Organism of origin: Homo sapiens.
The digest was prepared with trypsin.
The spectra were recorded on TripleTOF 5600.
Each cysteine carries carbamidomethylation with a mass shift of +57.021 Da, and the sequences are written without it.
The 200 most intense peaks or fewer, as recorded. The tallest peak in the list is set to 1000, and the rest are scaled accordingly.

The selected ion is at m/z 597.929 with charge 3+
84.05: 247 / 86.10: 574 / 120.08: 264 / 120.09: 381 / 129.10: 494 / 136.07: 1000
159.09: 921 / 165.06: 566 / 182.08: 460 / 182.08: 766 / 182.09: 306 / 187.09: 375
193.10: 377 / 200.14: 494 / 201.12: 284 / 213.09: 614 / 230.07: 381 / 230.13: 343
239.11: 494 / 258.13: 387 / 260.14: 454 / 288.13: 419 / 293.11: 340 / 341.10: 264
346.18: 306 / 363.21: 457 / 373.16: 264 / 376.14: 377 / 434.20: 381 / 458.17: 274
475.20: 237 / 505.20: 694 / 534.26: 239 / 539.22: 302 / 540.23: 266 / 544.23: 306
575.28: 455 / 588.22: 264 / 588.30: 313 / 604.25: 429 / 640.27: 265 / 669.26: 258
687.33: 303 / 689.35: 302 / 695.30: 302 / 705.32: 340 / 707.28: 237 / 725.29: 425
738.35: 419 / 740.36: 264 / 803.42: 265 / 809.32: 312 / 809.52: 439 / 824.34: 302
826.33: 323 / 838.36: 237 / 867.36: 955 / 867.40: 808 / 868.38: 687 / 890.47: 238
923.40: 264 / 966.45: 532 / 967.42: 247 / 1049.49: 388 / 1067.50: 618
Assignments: 182.08 y1 +Y | 239.11 y2 +G | 725.29 y6 | 826.33 y7 +T | 200.14 b2 +AK | 363.21 b3 +Y | 575.28 b5 +PD | 738.35 b6 +Y | 867.40 b7 +E | 434.20 b7++ | 966.45 b8 +V | 1067.50 b9 +T | 534.26 b9++ | 707.28 y6-H2O | 809.32 y7-NH3 | 346.18 b3-NH3 | 1049.49 b9-H2O | 136.07 Y immonium | 159.09 W immonium
Candidate: AKYPDYEVTWANDGY [99%]
PTMs: none
Chemical formula: C83H110N18O27
Intensity explained: 36%
Bond coverage: 9 of 14
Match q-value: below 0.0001
Protein: 14 kDa phosphohistidine phosphatase (PHPT1, Q9NRX4)